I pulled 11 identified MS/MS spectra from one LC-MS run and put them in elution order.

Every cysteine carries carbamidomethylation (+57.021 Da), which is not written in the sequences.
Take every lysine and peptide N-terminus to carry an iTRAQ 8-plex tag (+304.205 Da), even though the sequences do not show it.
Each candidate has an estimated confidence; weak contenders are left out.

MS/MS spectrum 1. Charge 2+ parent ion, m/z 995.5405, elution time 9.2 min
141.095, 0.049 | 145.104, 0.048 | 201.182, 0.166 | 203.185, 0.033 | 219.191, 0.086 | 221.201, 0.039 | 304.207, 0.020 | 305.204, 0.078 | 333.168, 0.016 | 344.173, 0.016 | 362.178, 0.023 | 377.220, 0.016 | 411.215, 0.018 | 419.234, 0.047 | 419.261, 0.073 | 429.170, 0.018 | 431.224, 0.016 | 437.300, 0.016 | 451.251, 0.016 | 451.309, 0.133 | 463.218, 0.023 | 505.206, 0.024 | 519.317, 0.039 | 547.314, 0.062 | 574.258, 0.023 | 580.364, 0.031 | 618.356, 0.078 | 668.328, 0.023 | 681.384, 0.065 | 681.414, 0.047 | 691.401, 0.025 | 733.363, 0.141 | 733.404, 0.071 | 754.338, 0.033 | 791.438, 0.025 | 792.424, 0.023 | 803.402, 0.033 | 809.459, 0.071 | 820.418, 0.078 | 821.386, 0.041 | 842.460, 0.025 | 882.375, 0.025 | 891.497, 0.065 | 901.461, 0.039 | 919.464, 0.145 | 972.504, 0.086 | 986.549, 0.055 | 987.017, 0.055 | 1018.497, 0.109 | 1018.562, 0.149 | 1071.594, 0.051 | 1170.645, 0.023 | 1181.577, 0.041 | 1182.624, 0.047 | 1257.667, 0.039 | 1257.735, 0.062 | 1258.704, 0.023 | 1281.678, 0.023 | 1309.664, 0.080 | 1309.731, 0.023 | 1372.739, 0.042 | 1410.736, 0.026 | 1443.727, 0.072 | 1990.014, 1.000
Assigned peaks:
* 419.261 = b1
* 451.309 = y1
* 519.317 = a2
* 547.314 = b2
* 580.364 = y2
* 618.356 = b3
* 681.414 = y3
* 792.424 = a5
* 809.459 = y4
* 820.418 = b5
* 901.461 = b6-H2O
* 919.464 = b6
* 986.549 = parent-H2O^2+
* 987.017 = parent-NH3^2+
* 1018.562 = b7
* 1071.594 = y6
* 1170.645 = y7
* 1281.678 = a9
* 1309.664 = b9
* 1372.739 = y9
* 1410.736 = b10
Putative IDs:
1. NQADSVVYQTEK, probability 0.99
Calculated monoisotopic mass: 1989.0628 Da | Backbone bonds with an ion: 10 of 11

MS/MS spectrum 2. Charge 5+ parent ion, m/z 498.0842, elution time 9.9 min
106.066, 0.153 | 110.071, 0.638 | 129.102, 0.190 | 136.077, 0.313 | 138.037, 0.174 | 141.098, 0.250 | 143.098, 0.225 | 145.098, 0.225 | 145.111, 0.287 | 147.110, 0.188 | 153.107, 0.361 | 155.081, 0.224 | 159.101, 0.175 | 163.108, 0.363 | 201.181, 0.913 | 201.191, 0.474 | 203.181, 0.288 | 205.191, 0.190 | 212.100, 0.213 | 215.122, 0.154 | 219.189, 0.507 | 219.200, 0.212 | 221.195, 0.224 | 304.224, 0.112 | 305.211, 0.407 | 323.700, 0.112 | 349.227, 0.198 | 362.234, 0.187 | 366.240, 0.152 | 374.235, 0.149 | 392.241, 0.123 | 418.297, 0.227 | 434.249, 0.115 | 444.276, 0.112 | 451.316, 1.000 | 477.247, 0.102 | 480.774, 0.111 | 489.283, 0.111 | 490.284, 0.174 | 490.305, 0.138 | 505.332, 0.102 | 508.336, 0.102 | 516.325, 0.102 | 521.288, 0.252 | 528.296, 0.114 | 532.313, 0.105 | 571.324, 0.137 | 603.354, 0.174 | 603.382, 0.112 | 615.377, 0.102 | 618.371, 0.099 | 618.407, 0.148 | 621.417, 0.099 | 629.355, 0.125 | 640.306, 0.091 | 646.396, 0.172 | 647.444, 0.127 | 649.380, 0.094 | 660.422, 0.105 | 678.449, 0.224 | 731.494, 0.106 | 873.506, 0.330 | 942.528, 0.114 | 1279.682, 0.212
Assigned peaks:
* 212.100 = int PGG
* 305.211 = intact tag
* 323.700 = b3^2+
* 451.316 = y1
* 480.774 = b6^2+
* 571.324 = b10^3+
* 618.407 = a3
* 621.417 = y3
* 629.355 = b3-NH3
* 646.396 = b3
* 678.449 = y4
* 873.506 = b5
* 942.528 = b6-H2O
* 1279.682 = b9
Putative IDs:
1. RGQINSFGDKPGGLK, probability 0.99
Calculated monoisotopic mass: 2485.4533 Da | Backbone bonds with an ion: 8 of 14

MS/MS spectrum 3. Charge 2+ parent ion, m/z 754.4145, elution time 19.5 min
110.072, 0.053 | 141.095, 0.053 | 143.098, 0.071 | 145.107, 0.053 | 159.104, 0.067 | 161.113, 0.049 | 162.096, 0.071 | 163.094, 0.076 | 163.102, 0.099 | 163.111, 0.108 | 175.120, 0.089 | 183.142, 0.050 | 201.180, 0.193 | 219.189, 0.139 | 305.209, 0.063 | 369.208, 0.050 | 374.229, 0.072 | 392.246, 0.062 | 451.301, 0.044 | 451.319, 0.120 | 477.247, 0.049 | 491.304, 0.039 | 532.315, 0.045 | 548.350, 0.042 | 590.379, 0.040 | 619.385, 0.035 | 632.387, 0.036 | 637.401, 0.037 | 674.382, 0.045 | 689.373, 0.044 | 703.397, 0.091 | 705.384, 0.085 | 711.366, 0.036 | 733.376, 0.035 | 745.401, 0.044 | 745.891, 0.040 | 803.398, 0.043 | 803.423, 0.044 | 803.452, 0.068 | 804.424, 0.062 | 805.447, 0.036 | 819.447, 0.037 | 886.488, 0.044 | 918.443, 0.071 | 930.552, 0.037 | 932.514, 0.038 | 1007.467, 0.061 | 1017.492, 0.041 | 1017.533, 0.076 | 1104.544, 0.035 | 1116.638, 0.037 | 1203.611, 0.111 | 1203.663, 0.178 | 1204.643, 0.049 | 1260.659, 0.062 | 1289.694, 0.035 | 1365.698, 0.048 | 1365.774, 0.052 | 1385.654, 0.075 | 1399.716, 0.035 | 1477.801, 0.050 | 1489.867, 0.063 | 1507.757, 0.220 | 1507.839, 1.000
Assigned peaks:
* 175.120 = y1
* 392.246 = b1
* 477.247 = y4
* 491.304 = b2
* 590.379 = b3
* 803.423 = y7
* 819.447 = b5
* 1017.533 = y9
* 1507.839 = parent
Putative IDs:
1. SVVDNLVSNTR, probability 0.90
Calculated monoisotopic mass: 1506.8309 Da | Backbone bonds with an ion: 7 of 10

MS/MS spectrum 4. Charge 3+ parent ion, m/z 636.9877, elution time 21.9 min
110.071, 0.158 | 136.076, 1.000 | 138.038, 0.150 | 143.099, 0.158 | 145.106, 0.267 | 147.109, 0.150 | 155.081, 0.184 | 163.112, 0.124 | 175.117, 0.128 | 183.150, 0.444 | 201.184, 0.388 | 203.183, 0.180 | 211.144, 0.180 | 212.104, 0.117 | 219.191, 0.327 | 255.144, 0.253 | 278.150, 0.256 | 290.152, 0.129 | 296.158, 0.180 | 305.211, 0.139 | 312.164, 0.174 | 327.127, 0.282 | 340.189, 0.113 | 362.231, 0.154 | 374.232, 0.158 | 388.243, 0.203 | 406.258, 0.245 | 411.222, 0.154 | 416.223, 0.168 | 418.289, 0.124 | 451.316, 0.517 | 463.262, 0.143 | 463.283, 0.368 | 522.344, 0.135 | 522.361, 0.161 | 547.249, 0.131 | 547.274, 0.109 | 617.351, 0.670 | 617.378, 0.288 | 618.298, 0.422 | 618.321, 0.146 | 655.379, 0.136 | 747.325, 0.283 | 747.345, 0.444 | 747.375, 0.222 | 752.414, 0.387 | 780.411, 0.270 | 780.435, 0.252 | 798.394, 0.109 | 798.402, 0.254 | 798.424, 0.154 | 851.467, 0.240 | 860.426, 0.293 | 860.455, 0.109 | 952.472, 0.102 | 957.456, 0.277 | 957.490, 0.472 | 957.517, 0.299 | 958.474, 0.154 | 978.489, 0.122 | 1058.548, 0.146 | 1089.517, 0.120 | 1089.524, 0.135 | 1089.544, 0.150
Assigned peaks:
* 136.076 = Imm-Y
* 175.117 = y1
* 212.104 = int GPG
* 255.144 = y2-NH3
* 305.211 = intact tag
* 312.164 = y3-NH3
* 406.258 = b1
* 411.222 = int PLEA
* 416.223 = y4
* 463.283 = b2
* 547.274 = y5
* 617.351 = b4
* 618.298 = y6
* 747.345 = y7
* 780.411 = b5
* 851.467 = b6
* 860.426 = y8
* 957.490 = y9
* 1058.548 = y10
Putative IDs:
1. TGPGYATPLEAMSGPR, probability 0.99
Calculated monoisotopic mass: 1907.9718 Da | Backbone bonds with an ion: 12 of 15

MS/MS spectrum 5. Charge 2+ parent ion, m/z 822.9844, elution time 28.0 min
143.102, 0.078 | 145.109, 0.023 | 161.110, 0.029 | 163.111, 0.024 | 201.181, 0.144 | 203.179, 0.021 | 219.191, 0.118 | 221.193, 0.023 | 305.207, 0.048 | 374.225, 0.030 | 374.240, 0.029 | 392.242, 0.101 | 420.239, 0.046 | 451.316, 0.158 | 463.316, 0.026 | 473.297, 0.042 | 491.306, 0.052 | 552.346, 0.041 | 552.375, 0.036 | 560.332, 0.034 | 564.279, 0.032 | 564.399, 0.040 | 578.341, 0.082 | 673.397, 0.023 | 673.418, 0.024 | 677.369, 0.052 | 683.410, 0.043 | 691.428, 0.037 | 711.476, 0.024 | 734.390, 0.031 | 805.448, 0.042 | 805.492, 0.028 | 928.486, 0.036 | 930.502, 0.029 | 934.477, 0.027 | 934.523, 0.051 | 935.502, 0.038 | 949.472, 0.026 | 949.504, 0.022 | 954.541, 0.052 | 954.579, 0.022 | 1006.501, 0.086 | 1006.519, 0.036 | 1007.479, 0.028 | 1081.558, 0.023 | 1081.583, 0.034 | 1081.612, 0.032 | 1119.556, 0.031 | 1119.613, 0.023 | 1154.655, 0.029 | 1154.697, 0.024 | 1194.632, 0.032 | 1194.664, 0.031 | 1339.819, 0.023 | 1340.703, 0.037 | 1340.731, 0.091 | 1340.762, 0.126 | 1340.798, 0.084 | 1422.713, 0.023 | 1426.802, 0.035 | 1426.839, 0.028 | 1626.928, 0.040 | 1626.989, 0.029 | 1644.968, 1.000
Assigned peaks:
* 392.242 = b1
* 451.316 = y1
* 463.316 = a2
* 473.297 = b2-H2O
* 491.306 = b2
* 560.332 = b3-H2O
* 564.399 = y2
* 578.341 = b3
* 673.418 = b4-H2O
* 691.428 = b4
* 711.476 = y3
* 934.523 = b6
* 954.541 = y5
* 1081.583 = b7
* 1154.655 = y7
* 1194.664 = b8
* 1644.968 = parent
Putative IDs:
1. SVSINEFLK, probability 0.90
Calculated monoisotopic mass: 1643.9708 Da | Backbone bonds with an ion: 7 of 8

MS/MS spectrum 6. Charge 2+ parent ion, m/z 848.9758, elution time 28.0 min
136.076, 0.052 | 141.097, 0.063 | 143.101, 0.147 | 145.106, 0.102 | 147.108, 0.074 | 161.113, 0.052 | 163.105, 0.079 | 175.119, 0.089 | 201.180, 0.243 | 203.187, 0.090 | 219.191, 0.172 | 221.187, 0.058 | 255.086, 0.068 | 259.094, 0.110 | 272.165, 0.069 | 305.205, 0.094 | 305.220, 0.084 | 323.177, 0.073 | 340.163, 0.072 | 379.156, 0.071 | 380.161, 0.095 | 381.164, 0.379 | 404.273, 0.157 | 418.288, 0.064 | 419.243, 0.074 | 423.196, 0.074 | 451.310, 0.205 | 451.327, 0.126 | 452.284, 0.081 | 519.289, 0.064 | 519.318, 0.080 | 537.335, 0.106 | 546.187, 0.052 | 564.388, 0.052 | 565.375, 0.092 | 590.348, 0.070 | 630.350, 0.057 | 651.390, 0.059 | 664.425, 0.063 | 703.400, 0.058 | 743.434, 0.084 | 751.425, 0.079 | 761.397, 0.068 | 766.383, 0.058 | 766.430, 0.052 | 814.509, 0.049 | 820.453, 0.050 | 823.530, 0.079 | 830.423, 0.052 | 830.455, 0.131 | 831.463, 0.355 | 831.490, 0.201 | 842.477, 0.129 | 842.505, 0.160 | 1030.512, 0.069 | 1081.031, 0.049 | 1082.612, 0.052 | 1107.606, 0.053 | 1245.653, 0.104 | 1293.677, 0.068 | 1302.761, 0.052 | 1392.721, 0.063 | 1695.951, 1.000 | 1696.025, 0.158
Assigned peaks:
* 404.273 = b1
* 451.310 = y1
* 519.318 = b2
* 590.348 = b3
* 651.390 = y3
* 766.430 = y4
* 1107.606 = y7
* 1293.677 = y9
Putative IDs:
1. VDAILDDAEK, probability 0.90
Calculated monoisotopic mass: 1695.9504 Da | Backbone bonds with an ion: 6 of 9

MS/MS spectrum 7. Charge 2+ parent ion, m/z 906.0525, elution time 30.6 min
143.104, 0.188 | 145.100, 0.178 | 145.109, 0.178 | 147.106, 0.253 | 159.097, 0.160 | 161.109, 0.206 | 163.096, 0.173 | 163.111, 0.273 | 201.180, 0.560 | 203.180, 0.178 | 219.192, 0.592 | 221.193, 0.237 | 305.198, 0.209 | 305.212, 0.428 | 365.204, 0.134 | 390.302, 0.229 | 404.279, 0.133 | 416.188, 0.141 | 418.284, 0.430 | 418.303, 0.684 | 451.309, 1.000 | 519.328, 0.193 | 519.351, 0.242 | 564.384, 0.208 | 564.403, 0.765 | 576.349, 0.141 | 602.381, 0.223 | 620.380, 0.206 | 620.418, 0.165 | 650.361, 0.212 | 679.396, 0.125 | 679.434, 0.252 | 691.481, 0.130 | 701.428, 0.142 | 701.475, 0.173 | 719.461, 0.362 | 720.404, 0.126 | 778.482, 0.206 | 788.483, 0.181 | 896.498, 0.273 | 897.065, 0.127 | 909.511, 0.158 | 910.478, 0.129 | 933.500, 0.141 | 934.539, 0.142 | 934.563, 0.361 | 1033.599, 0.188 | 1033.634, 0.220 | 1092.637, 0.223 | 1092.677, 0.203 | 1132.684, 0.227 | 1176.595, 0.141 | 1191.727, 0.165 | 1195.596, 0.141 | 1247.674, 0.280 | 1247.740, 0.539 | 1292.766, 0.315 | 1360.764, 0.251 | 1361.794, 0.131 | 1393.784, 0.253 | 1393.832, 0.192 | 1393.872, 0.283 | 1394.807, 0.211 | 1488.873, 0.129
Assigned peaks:
* 305.212 = intact tag
* 390.302 = a1
* 418.303 = b1
* 451.309 = y1
* 519.351 = b2
* 564.403 = y2
* 602.381 = b3-H2O
* 620.380 = b3
* 679.434 = y3
* 719.461 = b4
* 788.483 = b5-H2O
* 897.065 = parent-H2O^2+
* 934.563 = b6
* 1033.634 = b7
* 1092.637 = y7
* 1132.684 = b8
* 1191.727 = y8
* 1292.766 = y9
* 1393.832 = y10
Putative IDs:
1. ITTVSQVVDLK, probability 0.99
Calculated monoisotopic mass: 1810.1025 Da | Backbone bonds with an ion: 9 of 10

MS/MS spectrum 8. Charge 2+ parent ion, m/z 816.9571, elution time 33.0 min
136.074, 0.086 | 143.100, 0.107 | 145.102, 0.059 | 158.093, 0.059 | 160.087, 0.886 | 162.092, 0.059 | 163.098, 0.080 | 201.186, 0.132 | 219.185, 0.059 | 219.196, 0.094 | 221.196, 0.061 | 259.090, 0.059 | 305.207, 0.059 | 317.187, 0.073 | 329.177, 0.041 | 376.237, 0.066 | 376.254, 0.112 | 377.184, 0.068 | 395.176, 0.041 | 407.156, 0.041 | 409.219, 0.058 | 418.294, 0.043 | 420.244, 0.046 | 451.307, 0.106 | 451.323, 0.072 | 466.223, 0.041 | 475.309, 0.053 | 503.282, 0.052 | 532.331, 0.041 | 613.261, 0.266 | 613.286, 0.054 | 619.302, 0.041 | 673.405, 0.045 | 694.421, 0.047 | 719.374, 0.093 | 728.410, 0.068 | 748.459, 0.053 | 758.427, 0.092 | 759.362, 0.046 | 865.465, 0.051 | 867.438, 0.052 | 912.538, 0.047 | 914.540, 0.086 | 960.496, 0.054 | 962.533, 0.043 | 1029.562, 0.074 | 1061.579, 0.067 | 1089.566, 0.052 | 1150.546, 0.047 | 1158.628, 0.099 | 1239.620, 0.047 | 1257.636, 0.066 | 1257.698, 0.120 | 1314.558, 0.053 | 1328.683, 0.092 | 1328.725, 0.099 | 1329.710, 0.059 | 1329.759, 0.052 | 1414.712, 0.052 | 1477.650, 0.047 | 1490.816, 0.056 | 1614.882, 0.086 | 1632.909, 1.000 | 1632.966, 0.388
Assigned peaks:
* 158.093 = y1-NH3
* 376.254 = b1
* 475.309 = b2
* 673.405 = y7
* 719.374 = b4
* 914.540 = y9
* 1029.562 = y10
* 1158.628 = y11
* 1257.698 = y12
Putative IDs:
1. AVEDQLALLSGGR, probability 0.90
Calculated monoisotopic mass: 1631.9149 Da | Backbone bonds with an ion: 5 of 12

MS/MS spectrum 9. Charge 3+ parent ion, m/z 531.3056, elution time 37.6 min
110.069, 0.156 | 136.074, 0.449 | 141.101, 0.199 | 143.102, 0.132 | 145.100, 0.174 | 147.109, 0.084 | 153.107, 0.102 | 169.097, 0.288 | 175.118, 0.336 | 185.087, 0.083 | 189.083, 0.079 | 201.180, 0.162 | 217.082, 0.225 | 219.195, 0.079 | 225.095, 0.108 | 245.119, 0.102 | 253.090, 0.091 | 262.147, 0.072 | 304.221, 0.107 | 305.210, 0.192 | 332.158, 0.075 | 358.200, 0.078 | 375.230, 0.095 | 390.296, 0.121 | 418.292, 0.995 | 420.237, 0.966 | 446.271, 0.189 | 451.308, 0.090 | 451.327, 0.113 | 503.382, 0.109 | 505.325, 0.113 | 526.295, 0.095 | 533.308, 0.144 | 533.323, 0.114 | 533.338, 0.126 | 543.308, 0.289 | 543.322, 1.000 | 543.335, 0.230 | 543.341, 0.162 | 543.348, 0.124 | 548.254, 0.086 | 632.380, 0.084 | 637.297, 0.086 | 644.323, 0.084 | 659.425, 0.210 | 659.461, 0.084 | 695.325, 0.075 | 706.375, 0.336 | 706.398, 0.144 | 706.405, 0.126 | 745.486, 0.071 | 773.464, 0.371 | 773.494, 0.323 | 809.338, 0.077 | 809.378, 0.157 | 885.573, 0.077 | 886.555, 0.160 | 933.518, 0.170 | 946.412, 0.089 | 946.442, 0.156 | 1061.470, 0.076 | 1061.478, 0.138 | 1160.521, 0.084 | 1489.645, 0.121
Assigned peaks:
* 136.074 = Imm-Y
* 175.118 = y1
* 245.119 = y2-NH3
* 262.147 = y2
* 305.210 = intact tag
* 332.158 = int YPA
* 358.200 = y3-NH3
* 375.230 = y3
* 390.296 = a1
* 418.292 = b1
* 446.271 = y4
* 503.382 = a2
* 526.295 = y5-NH3
* 543.322 = y5
* 659.425 = b3
* 706.398 = y6
* 745.486 = a4
* 773.494 = b4
* 886.555 = b5
* 933.518 = y8
Putative IDs:
1. LIQNLYPALSR, probability 0.99
Calculated monoisotopic mass: 1590.9400 Da | Backbone bonds with an ion: 9 of 10

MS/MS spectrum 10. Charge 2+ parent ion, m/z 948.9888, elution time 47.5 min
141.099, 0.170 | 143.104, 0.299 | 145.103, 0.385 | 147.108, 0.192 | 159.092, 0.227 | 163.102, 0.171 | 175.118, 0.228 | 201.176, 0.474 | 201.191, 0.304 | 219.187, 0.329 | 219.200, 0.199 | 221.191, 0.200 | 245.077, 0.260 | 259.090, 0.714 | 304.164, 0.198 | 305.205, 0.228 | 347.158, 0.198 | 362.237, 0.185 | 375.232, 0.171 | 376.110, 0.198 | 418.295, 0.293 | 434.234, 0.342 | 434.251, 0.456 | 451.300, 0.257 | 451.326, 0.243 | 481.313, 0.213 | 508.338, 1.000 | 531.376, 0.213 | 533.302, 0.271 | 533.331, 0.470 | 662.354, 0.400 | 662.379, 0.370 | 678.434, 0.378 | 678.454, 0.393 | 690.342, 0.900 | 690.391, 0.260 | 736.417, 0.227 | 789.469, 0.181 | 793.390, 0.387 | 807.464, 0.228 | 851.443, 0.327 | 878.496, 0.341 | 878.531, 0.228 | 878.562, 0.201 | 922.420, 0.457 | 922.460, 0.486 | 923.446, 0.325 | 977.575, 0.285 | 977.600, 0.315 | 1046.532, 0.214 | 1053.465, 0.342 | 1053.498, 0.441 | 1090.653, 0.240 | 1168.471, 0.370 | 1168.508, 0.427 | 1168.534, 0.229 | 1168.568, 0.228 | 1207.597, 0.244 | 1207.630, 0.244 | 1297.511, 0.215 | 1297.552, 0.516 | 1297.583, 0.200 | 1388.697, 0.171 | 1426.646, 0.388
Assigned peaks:
* 159.092 = Imm-W
* 175.118 = y1
* 362.237 = b1
* 375.232 = y3
* 481.313 = a2
* 736.417 = b4
* 851.443 = b5
* 1046.532 = y8
* 1207.630 = b8
* 1388.697 = y11
Putative IDs:
1. GFLNDLQDWELSR, probability 0.90
Calculated monoisotopic mass: 1895.9684 Da | Backbone bonds with an ion: 7 of 12

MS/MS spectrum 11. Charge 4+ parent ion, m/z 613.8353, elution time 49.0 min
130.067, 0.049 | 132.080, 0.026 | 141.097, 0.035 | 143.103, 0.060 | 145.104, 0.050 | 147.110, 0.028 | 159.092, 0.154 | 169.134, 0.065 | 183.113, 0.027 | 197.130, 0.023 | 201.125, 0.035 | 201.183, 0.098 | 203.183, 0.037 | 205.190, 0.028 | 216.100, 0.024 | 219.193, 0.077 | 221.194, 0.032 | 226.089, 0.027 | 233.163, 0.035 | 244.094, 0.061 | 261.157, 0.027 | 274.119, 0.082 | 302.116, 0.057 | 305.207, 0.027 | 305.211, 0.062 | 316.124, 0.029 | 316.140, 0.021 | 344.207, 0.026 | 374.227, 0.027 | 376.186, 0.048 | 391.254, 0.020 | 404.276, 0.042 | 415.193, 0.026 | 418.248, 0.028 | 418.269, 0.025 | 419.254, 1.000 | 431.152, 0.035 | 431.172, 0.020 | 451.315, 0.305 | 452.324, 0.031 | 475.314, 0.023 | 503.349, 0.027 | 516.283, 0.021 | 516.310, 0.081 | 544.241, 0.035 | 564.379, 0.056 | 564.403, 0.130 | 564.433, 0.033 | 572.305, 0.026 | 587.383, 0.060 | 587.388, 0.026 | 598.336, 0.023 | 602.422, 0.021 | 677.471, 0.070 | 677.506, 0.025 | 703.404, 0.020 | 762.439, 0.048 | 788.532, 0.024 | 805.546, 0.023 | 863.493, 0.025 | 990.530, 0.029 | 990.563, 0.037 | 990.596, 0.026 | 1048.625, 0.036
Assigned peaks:
* 159.092 = Imm-W
* 169.134 = int PV-CO
* 197.130 = int PV
* 216.100 = int NE-CO
* 233.163 = int FL-CO
* 244.094 = int NE
* 261.157 = int FL
* 274.119 = int DW-CO
* 302.116 = int DW
* 305.211 = intact tag
* 376.186 = int FLD
* 391.254 = a1
* 419.254 = b1
* 451.315 = y1
* 516.310 = b2
* 544.241 = int LDWE
* 564.403 = y2
* 572.305 = int PVFLD
* 587.383 = a3
* 762.439 = b4
* 788.532 = y4-NH3
* 805.546 = y4
* 990.563 = b6
* 1048.625 = y6
Putative IDs:
1. NPVFLDWEVNEQLLK, probability 0.99
Calculated monoisotopic mass: 2451.3623 Da | Backbone bonds with an ion: 8 of 14

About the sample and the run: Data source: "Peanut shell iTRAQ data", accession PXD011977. Taxonomy: Arachis hypogaea. Experimental condition: run type: fraction series; material: shell; extract: high-pH reversed-phase peptide fraction; itraq channels: mixed treatment conditions. Peptides were generated by digestion with trypsin. Measured on TripleTOF 5600.